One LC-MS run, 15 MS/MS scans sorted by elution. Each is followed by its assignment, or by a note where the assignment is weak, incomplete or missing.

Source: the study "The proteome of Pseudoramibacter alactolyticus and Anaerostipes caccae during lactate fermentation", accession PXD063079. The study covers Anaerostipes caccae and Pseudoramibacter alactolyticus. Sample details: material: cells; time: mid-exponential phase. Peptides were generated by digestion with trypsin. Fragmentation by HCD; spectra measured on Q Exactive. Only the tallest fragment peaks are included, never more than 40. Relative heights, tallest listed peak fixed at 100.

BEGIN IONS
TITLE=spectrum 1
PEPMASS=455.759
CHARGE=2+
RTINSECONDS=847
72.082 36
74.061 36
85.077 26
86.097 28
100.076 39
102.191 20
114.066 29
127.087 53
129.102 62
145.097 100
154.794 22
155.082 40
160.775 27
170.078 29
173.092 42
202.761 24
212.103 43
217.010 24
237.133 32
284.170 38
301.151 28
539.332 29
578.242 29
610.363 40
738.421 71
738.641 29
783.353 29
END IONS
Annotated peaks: 284.170 [y2 +HK], 539.332 [y5 +GVV], 610.363 [y6 +A], 738.421 [y8 +GA], 173.092 [b2 +AT], 301.151 [b4 +GA], 129.102 [y1-18], 155.082 [b2-18], 212.103 [b3-18], 145.097 [a2], 237.133 [VH internal], 72.082 [immonium V], 74.061 [immonium T]
Proposed sequence: ATGAAGVVHK - 90%

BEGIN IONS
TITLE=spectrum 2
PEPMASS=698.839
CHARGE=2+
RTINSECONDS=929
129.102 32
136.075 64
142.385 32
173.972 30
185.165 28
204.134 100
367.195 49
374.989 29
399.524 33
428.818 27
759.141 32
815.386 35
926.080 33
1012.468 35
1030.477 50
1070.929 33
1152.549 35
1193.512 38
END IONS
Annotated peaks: 204.134 [y2 +GK], 367.195 [y3 +Y], 815.386 [b7], 1030.477 [b9 +NT], 129.102 [y1-18], 1012.468 [b9-18], 185.165 [a2], 136.075 [immonium Y]
Proposed sequence: LVDRSEDNTYGK - 90%

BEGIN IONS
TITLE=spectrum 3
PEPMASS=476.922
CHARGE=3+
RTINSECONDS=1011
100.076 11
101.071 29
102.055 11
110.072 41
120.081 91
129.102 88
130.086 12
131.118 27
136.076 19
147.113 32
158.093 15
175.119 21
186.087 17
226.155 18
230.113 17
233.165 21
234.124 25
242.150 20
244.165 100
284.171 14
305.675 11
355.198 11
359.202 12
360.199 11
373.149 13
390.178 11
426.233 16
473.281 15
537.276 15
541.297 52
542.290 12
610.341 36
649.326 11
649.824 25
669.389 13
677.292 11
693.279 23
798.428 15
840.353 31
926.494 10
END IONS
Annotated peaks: 147.113 [y1 +K], 244.165 [y2 +P], 541.297 [y5 +PAE], 669.389 [y6 +K], 798.428 [y7 +E], 926.494 [y8 +Q], 242.150 [b2 +IQ], 129.102 [y1-18], 130.086 [y1-17], 226.155 [y2-18], 355.198 [y3-18], 426.233 [y4-18], 649.326 [y11-18^2], 649.824 [y11-17^2], 390.178 [QNF internal], 101.071 [immonium Q], 102.055 [immonium E], 120.081 [immonium F]
Proposed sequence: IQNFQEKPAEPK - 99%

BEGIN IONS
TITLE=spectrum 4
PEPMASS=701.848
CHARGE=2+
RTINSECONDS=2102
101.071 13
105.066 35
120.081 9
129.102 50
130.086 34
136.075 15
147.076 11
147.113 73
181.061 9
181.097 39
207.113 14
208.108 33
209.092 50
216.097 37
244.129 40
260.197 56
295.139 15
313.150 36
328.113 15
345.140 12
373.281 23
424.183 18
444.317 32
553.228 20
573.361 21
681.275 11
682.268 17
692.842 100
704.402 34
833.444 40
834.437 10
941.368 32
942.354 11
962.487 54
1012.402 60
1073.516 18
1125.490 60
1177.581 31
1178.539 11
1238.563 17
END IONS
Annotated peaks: 147.113 [y1 +K], 260.197 [y2 +L], 373.281 [y3 +L], 444.317 [y4 +A], 573.361 [y5 +E], 704.402 [y6 +M], 833.444 [y7 +E], 962.487 [y8 +E], 1177.581 [y10 +SQ], 313.150 [b3 +QPS], 129.102 [y1-18], 130.086 [y1-17], 1073.516 [y9-17], 208.108 [b2-18], 209.092 [b2-17], 295.139 [b3-18], 424.183 [b4-17], 553.228 [b5-17], 682.268 [b6-17], 941.368 [b8-18], 942.354 [b8-17], 1012.402 [b9-18], 1125.490 [b10-18], 1238.563 [b11-18], 101.071 [a1], 692.842 [p-18^2], 216.097 [SQ internal], 345.140 [SQE internal]
Proposed sequence: QPSQEEMEALLK - 99%

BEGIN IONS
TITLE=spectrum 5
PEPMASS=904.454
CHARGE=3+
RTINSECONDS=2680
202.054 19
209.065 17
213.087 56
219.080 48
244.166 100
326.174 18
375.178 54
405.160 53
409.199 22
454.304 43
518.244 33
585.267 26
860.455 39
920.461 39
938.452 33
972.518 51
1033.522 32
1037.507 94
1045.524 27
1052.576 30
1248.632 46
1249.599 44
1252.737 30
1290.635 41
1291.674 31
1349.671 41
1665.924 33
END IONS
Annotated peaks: 244.166 [y2 +PK], 454.304 [y4 +PL], 972.518 [y8], 1248.632 [y10 +FE], 1349.671 [y11 +T], 1033.522 [y17^2], 219.080 [b2 +AM(ox)], 405.160 [b3 +W], 518.244 [b4 +I], 938.452 [b7 +KYE], 1037.507 [b8 +V], 1249.599 [b10 +PD], 213.087 [PD internal], 326.174 [EVP internal]
Proposed sequence: AM(ox)WIKYEVPDITFEDM(ox)QKPLPK - 99%

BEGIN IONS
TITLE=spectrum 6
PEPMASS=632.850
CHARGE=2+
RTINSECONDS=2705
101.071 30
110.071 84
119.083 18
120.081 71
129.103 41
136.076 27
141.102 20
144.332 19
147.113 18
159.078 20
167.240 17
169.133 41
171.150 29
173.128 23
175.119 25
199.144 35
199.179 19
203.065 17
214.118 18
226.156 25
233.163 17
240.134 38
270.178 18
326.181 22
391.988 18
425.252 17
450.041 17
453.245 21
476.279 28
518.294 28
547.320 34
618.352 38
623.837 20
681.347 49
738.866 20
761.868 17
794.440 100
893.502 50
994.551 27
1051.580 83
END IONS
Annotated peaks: 175.119 [y1 +R], 518.294 [y4 +EIT], 681.347 [y5 +Y], 794.440 [y6 +L], 893.502 [y7 +V], 994.551 [y8 +T], 1051.580 [y9 +G], 214.118 [b3 +GGV], 453.245 [b6-18], 623.837 [p-18^2], 136.076 [immonium Y]
Proposed sequence: GGVGTVLYEITR - 99%

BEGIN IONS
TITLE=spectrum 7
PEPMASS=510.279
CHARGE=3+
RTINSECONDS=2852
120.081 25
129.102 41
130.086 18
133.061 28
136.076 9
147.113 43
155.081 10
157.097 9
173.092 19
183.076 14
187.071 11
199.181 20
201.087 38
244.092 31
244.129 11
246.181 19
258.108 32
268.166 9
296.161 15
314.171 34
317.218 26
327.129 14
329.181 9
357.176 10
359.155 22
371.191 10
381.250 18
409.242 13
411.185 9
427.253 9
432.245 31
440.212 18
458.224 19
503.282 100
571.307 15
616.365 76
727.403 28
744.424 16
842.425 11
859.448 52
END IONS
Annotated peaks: 147.113 [y1 +K], 246.181 [y2 +V], 317.218 [y3 +A], 432.245 [y4 +D], 503.282 [y5 +A], 616.365 [y6 +L], 744.424 [y7 +Q], 859.448 [y8 +D], 201.087 [b2 +EA], 314.171 [b3 +L], 427.253 [b4 +I], 571.307 [b6 +SG], 129.102 [y1-18], 130.086 [y1-17], 727.403 [y7-17], 842.425 [y8-17], 183.076 [b2-18], 296.161 [b3-18], 409.242 [b4-18], 173.092 [a2], 157.097 [GV internal], 187.071 [AD internal], 244.092 [DQ internal], 244.129 [SGV internal], 258.108 [ADA internal], 357.176 [DQL internal], 359.155 [SGVD internal], 371.191 [LADA internal]
Proposed sequence: EALISGVDQLADAVK - 99%

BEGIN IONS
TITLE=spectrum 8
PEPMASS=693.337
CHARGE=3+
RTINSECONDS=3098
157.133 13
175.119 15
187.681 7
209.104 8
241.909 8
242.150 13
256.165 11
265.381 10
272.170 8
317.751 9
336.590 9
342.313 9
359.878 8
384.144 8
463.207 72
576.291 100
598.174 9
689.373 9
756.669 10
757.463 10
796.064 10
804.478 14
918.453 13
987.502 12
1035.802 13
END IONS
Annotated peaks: 175.119 [y1 +R], 463.207 [y4 +GAC(cam)], 576.291 [y5 +L], 918.453 [y8 +DNI], 242.150 [b3 +AIG], 157.133 [a2]
Proposed sequence: AIGVSNFGEGDIDNILGAC(cam)R - 90%

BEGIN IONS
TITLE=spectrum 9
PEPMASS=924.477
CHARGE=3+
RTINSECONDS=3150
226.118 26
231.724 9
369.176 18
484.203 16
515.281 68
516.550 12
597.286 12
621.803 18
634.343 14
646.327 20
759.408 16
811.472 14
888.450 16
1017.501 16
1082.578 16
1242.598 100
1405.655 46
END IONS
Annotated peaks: 515.281 [y5], 646.327 [y6 +M], 759.408 [y7 +L], 888.450 [y8 +E], 1017.501 [y9 +E], 1242.598 [y11 +PQ], 621.803 [y11^2], 1405.655 [y12 +Y], 1082.578 [b10], 634.343 [b12^2 +NA], 226.118 [PQ internal], 369.176 [PAAE internal], 484.203 [PQEE internal], 597.286 [PQEEL internal]
Proposed sequence: AQDALKWGLVNAVYPQEELMPAAEK - 90%

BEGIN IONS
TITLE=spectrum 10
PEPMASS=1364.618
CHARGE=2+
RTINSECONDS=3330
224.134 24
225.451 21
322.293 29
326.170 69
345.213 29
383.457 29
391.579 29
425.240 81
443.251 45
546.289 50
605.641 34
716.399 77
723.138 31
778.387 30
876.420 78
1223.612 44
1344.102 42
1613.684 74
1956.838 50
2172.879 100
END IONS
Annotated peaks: 345.213 [y3 +PTK], 546.289 [y6 +GGS], 716.399 [y8 +GL], 876.420 [y9 +C(cam)], 1223.612 [y12 +FSL], 1613.684 [y15 +DC(cam)D], 1956.838 [y18 +DDL], 2172.879 [y20 +SE], 443.251 [b4], 326.170 [b3-18], 425.240 [b4-18]
Proposed sequence: EITVLSEDDLDC(cam)DFSLC(cam)GLGGSPTK - 90%

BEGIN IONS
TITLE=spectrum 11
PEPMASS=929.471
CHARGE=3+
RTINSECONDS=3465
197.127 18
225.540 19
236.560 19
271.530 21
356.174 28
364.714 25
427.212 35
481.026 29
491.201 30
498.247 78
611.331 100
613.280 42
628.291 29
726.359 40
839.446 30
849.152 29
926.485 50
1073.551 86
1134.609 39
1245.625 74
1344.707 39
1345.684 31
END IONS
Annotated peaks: 613.280 [y5], 726.359 [y6 +I], 839.446 [y7 +I], 926.485 [y8 +S], 1073.551 [y9 +F], 1245.625 [y11 +TA], 1344.707 [y12 +V], 356.174 [b3 +AHF], 427.212 [b4 +A], 498.247 [b5 +A], 611.331 [b6 +I]
Proposed sequence: AHFAAIPSTSGTATEVTAFSIITDYSK - 90%

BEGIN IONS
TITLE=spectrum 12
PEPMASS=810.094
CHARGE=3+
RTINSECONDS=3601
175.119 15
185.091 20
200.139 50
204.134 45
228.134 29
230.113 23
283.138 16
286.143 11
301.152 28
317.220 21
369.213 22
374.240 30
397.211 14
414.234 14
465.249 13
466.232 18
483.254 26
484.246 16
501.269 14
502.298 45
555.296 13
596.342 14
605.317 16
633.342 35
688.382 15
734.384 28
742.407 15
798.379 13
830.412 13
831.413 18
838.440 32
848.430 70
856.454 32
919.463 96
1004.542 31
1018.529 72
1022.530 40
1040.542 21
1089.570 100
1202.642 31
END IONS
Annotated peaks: 204.134 [y2 +GK], 317.220 [y3 +I], 374.240 [y4 +G], 502.298 [y6 +GA], 633.342 [y7 +M], 734.384 [y8 +T], 848.430 [y9 +N], 919.463 [y10 +A], 1018.529 [y11 +V], 1089.570 [y12 +A], 1202.642 [y13 +L], 230.113 [b2 +QT], 301.152 [b3 +A], 414.234 [b4 +I], 501.269 [b5 +S], 742.407 [b8 +IGA], 856.454 [b9 +N], 1040.542 [b11 +PS], 830.412 [y9-18], 831.413 [y9-17], 283.138 [b3-18], 397.211 [b4-17], 483.254 [b5-18], 484.246 [b5-17], 596.342 [b6-18], 838.440 [b9-18], 1022.530 [b11-18], 185.091 [PS internal], 228.134 [GIG internal], 555.296 [PSWLA internal]
Proposed sequence: QTAISIGANPSWLAVANTMGAGIGK - 99%

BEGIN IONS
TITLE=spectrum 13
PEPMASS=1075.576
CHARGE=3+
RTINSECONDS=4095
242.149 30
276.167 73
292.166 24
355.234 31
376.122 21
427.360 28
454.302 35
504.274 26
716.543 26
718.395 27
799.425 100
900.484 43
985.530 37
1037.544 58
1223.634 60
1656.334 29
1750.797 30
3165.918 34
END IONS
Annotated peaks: 276.167 [y2 +TR], 799.425 [y7], 900.484 [y8 +T], 1037.544 [y9 +H], 1223.634 [y11 +SV], 718.395 [y13^2 +IV], 242.149 [b3 +ALG], 355.234 [b4 +L], 454.302 [b5 +V], 292.166 [YK internal]
Proposed sequence: ALGLVYKPLMAVM(ox)AEADIVSVHTPLTPDTR - 45%; else ALGLVYKPLM(ox)AVMAEADIVSVHTPLTPDTR - 40%

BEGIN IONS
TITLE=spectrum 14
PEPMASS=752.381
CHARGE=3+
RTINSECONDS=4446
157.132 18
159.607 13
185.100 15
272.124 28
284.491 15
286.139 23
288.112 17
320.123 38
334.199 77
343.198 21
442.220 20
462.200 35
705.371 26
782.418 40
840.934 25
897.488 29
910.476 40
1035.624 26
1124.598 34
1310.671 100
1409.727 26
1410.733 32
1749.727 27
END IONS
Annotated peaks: 782.418 [y6], 910.476 [y7 +Q], 1124.598 [y9 +TI], 1310.671 [y11 +GE], 1409.727 [y12 +V], 705.371 [y12^2], 840.934 [y15^2 +GDV], 897.488 [y16^2 +I], 320.123 [b3 +GDF], 462.200 [b5 +AA], 272.124 [GDV internal], 286.139 [IGD internal], 343.198 [TIQ internal], 1410.733 [y12 M+1]
Proposed sequence: GDFAAIGDVVGETIQHIEEVR - 90%

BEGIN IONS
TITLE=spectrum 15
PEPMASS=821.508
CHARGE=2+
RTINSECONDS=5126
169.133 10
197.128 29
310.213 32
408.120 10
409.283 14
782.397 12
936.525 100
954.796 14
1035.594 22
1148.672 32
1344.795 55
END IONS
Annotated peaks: 936.525 [y8], 1035.594 [y9 +V], 1148.672 [y10 +L], 1344.795 [y12 +PV], 169.133 [PV-28 internal], 197.128 [PV internal], 310.213 [IPV internal], 409.283 [PVLV internal]
Proposed sequence: ALIPVLVPLFVSAFR - 90%